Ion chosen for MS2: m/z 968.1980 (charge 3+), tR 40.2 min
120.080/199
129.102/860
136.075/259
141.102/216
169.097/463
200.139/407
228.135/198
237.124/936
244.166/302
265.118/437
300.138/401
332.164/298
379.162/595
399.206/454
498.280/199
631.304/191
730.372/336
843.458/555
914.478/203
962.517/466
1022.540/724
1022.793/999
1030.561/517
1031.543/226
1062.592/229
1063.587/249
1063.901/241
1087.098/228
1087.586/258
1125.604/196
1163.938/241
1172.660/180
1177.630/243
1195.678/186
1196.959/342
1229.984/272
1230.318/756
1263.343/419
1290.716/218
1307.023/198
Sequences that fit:
1. NTTDKAVIPTVTEEILDGGKIVASTTTK - possible
Peaks accounted for: {"y12": 1177.63, "y13 +L": 1290.72, "y20(2+)": 1030.56, "y21(2+) +I": 1087.10, "b6": 631.30, "b7 +V": 730.37, "b8 +I": 843.46, "y1-H2O": 129.10, "parent-NH3(3+)": 962.52}

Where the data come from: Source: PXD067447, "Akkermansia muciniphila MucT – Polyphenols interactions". The sample was obtained from Akkermansia muciniphila ATCC BAA-835. Recorded for this sample: strain: MucT (ATCC BAA-835); material: cells; medium: basal medium; treatment: vehicle control; time: 21 h. Protein cleavage by trypsin. Fragmentation: HCD; instrument: Orbitrap Exploris 480.